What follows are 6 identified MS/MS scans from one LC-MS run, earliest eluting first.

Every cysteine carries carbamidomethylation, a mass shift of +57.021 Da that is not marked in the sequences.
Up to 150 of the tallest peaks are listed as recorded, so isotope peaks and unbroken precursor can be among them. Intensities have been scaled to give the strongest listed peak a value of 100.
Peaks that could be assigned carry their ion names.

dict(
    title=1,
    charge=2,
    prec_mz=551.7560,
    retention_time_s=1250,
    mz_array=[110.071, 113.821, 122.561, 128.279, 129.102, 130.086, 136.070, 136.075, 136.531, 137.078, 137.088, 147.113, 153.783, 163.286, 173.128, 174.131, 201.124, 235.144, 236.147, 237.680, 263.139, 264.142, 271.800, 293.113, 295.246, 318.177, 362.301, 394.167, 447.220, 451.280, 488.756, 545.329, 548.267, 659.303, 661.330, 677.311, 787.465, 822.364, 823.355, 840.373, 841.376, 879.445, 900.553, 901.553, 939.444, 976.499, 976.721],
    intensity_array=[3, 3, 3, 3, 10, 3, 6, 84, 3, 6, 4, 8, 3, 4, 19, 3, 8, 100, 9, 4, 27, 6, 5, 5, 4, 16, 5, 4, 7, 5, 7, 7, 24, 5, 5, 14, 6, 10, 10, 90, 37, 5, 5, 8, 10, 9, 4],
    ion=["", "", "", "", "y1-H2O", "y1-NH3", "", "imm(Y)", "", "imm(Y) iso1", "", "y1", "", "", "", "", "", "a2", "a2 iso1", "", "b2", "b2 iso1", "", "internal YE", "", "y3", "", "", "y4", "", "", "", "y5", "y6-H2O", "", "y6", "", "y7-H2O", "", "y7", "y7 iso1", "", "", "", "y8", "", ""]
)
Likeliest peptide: YVYETENGK
Confidence in the match: 0.99
Alternative assignments: nothing close
Molecular formula: C49H71N11O18 | Calculated monoisotopic mass: 1101.4979 Da | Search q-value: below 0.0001 | Measured neutral mass: 1101.497 Da

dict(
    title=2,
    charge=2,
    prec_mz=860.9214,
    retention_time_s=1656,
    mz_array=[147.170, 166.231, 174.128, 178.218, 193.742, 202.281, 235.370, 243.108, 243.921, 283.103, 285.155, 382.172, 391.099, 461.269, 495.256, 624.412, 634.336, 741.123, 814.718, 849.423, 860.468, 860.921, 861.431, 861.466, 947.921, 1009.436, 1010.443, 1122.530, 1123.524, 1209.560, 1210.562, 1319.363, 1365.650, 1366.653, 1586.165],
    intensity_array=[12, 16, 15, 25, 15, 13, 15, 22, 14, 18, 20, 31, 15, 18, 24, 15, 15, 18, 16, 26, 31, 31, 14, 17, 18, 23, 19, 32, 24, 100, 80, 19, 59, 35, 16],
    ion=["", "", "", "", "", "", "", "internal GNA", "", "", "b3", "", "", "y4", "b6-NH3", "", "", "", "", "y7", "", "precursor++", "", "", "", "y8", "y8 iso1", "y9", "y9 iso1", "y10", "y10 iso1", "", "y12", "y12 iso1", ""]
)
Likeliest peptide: IGNAGVSICCLDDAKK
Confidence in the match: 0.90
Alternative assignments: nothing close
Molecular formula: C70H121N21O25S2 | Calculated monoisotopic mass: 1719.8284 Da | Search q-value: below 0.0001 | Measured neutral mass: 1719.828 Da

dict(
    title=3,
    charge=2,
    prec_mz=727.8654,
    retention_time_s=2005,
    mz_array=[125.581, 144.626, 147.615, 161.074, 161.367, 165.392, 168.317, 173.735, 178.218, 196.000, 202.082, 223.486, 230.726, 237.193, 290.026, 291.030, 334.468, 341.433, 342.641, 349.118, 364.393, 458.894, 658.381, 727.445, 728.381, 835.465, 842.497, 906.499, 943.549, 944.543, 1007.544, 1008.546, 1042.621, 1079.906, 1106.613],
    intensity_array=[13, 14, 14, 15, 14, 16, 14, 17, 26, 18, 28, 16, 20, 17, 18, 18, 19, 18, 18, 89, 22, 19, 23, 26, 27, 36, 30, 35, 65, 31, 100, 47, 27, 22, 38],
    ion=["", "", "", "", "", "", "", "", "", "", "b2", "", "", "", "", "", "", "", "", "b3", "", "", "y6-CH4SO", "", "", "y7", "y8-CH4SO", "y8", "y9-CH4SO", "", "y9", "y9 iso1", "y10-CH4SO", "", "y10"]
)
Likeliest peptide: SNM[Oxidation]VTALTDM[Oxidation]VIK
Confidence in the match: 0.90
Alternative assignments: nothing close
Molecular formula: C60H107N15O22S2 | Calculated monoisotopic mass: 1453.7157 Da | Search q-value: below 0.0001 | Measured neutral mass: 1453.716 Da

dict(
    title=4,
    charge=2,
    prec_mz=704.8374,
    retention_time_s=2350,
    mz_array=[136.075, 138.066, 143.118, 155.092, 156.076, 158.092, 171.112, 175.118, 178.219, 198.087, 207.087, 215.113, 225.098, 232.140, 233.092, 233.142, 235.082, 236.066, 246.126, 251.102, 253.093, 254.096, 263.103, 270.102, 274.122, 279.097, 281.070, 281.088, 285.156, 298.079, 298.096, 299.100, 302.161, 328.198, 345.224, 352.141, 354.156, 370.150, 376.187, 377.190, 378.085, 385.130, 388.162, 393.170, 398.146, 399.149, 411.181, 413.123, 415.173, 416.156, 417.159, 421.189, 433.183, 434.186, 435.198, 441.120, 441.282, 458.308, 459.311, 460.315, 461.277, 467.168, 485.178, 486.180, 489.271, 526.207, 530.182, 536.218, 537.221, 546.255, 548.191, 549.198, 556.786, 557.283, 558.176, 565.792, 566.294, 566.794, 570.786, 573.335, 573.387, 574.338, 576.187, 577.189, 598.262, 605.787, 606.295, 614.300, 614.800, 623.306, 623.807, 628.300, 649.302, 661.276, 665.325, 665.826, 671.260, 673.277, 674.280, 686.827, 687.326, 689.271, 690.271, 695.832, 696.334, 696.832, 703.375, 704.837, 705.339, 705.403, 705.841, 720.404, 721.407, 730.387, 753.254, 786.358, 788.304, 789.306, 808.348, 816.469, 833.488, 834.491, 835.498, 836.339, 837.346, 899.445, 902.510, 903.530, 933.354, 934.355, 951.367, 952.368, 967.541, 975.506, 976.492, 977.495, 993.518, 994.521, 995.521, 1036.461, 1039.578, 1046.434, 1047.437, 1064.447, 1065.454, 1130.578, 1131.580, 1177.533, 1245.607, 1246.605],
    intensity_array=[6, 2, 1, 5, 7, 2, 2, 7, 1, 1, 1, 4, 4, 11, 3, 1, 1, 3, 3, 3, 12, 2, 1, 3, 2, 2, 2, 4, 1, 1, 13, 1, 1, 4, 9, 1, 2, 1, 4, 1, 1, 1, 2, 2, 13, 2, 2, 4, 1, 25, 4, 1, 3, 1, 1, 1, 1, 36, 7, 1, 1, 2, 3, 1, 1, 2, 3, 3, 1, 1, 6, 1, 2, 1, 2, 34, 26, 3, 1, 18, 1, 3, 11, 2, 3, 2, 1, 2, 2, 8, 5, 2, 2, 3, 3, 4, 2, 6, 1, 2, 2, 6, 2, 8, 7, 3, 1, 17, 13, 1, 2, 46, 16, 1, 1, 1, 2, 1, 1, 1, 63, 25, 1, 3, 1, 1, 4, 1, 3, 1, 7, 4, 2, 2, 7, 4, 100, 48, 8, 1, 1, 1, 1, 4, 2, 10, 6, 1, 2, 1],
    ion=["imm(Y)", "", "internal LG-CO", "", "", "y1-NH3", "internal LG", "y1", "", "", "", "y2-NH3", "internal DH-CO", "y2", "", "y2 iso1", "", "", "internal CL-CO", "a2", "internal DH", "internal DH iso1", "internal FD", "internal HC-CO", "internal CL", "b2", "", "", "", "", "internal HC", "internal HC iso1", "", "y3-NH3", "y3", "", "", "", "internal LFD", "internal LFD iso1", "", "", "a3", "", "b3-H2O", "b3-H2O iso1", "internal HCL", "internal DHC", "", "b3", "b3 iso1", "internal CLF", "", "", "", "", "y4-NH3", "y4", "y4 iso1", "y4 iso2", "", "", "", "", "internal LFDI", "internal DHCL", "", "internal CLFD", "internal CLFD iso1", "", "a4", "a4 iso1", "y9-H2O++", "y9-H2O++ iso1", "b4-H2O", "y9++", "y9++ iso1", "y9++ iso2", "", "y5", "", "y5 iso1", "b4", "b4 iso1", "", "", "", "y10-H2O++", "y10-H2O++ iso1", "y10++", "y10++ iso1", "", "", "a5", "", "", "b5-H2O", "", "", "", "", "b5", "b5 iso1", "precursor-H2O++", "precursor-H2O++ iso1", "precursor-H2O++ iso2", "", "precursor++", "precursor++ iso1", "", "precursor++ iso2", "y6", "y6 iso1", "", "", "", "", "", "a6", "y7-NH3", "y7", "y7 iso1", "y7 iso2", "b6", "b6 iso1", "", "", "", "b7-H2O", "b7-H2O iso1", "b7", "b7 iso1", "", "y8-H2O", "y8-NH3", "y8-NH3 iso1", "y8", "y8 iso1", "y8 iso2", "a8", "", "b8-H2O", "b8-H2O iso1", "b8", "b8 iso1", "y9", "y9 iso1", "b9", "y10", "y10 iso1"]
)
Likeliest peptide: YDHCLFDILGR
Confidence in the match: 0.99
Alternative assignments: nothing close
Molecular formula: C63H93N17O18S | Calculated monoisotopic mass: 1407.6605 Da | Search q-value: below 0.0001 | Measured neutral mass: 1407.660 Da

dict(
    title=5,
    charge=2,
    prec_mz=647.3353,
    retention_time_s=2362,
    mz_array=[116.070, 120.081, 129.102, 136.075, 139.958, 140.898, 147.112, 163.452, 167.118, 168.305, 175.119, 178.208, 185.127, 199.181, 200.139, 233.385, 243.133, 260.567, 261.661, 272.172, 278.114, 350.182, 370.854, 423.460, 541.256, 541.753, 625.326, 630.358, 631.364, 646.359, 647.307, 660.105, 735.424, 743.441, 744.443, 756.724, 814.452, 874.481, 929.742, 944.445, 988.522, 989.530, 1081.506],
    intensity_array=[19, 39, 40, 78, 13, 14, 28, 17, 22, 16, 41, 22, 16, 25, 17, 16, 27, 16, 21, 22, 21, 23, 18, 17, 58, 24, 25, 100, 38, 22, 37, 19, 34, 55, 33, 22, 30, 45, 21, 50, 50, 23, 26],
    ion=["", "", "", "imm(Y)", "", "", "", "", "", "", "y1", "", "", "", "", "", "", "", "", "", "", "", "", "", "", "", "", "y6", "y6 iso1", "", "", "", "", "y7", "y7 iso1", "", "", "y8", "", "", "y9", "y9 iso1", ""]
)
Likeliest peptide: AAYNMIAAALER
Confidence in the match: 0.90
Alternative assignments: nothing close
Molecular formula: C56H92N16O17S | Calculated monoisotopic mass: 1292.6547 Da | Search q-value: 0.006 | Measured neutral mass: 1292.656 Da

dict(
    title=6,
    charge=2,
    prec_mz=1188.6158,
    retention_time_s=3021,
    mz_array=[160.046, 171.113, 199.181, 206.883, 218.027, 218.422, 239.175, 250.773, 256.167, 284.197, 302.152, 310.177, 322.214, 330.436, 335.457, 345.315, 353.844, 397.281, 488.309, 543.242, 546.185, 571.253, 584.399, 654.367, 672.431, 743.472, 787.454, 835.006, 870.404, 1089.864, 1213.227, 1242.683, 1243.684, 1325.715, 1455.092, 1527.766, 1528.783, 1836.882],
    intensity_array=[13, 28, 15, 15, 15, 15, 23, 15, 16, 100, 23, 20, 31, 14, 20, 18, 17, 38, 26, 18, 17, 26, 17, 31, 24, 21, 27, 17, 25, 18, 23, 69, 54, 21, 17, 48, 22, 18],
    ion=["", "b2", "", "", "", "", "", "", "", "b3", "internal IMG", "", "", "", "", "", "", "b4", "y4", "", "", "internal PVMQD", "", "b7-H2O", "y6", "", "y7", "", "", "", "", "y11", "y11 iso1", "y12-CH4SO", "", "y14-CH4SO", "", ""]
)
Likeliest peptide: VAIIMGSISDM[Oxidation]PVMQDAIDILK
Confidence in the match: 0.85
Alternative assignments: other, 0.15
Molecular formula: C103H178N24O33S3 | Calculated monoisotopic mass: 2375.2150 Da | Measured neutral mass: 2375.217 Da

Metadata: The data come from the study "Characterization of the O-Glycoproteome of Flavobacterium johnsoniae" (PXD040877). Sample: Flavobacterium johnsoniae UW101. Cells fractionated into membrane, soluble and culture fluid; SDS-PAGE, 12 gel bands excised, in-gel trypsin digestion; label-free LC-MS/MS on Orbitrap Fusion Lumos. Conditions of this sample: strain: UW101; extract: SDS-PAGE gel bands, trypsin digest. The proteins had been digested by trypsin. Source instrument: Orbitrap Fusion Lumos.